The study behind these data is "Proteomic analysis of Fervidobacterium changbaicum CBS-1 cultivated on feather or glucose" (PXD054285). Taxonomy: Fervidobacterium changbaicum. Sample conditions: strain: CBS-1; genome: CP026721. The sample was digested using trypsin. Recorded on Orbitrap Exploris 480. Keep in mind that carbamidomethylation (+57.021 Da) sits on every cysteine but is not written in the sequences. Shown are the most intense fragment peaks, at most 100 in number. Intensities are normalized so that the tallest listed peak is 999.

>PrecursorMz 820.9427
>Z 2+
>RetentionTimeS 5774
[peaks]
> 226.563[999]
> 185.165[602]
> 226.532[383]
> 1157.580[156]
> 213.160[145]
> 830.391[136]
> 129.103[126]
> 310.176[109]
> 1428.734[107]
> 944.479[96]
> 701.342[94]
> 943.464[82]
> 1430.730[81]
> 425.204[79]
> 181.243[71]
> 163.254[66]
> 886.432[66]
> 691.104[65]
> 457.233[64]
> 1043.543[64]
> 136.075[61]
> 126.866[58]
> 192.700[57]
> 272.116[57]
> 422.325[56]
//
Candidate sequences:
1. VIGTLDVIEYIDYK [confident]
Elemental formula: C77H121N15O24
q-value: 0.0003
Labelled peaks: 310.176 -> y2, 425.204 -> y3, 701.342 -> y5, 830.391 -> y6, 943.464 -> y7, 1157.580 -> y9, 1428.734 -> y12, 213.160 -> b2, 129.103 -> y1-H2O, 185.165 -> a2, 457.233 -> internal DVIE, 136.075 -> Imm-Y